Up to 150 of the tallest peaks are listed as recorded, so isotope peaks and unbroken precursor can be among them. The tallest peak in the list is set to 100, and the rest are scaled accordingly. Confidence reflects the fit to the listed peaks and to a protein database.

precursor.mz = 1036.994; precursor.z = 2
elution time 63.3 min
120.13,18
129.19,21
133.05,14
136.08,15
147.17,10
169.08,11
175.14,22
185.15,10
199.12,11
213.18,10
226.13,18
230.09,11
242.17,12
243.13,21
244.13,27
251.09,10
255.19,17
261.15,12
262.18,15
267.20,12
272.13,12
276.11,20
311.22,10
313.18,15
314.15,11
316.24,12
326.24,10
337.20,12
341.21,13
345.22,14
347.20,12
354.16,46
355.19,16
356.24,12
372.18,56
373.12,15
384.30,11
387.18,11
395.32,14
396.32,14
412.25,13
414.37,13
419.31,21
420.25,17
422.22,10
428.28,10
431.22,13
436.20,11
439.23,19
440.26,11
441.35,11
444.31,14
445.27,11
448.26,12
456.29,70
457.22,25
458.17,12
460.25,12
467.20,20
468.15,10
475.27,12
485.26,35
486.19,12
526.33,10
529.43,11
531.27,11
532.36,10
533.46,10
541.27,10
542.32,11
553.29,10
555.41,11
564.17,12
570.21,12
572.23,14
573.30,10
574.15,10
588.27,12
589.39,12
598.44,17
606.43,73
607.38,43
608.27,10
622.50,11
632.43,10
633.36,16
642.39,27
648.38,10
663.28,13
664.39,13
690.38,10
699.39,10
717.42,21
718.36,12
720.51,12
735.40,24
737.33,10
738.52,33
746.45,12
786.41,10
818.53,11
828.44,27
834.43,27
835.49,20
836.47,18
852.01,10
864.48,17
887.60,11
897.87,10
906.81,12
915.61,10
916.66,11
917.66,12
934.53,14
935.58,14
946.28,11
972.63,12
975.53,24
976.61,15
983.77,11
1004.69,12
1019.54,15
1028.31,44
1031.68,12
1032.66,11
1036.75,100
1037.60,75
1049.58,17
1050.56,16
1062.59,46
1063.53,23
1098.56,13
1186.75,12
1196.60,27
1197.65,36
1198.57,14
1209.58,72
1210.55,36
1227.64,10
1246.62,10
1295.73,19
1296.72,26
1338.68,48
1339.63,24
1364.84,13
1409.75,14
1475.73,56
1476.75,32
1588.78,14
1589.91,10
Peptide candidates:
1. ENQLLHEFSFWGEPSPR - 99%
Modifications: none | Chemical formula: C95H133N25O28 | Monoisotopic mass: 2071.9752 Da | Bond coverage: 14 of 16 | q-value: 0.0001 | Protein match: NIPSNAP domain-containing protein (A0A913XXR2) | Location: 160-176 | Stretches of unproven order: G12-E13, P14-S15
Annotation: 120.13 [F immonium]; 175.14 [y1]; 226.13 [b2-H2O]; 244.13 [b2]; 255.19 [y2-NH3]; 272.13 [y2]; 341.21 [y3-H2O]; 354.16 [b3-H2O]; 372.18 [b3]; 373.12 [b3 M+1]; 439.23 [y4-NH3]; 456.29 [y4]; 457.22 [y4 M+1]; 467.20 [b4-H2O]; 485.26 [b4]; 486.19 [b4 M+1]; 598.44 [b5]; 642.39 [y6]; 717.42 [b6-H2O]; 735.40 [b6]; 738.52 [y12++]; 828.44 [y7]; 864.48 [b7]; 915.61 [y15++]; 972.63 [y16++]; 975.53 [y8]; 976.61 [y8 M+1]; 1028.31 [precursor-H2O++]; 1062.59 [y9]; 1063.53 [y9 M+1]; 1098.56 [b9]; 1209.58 [y10]; 1210.55 [y10 M+1]; 1227.64 [b10-H2O]; 1338.68 [y11]; 1339.63 [y11 M+1]; 1475.73 [y12]; 1476.75 [y12 M+1]; 1588.78 [y13]; 1589.91 [y13 M+1]

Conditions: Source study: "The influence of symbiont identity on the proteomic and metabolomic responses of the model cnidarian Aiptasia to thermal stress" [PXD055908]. Taxonomy: Exaiptasia diaphana. Experimental condition: material: host tissue fraction (symbionts removed). The protein sample was treated with trypsin for digestion. The mass spectrometer used was Orbitrap Fusion Lumos, with HCD as the fragmentation method. Fragment masses are of low resolution, good to about 0.5 m/z.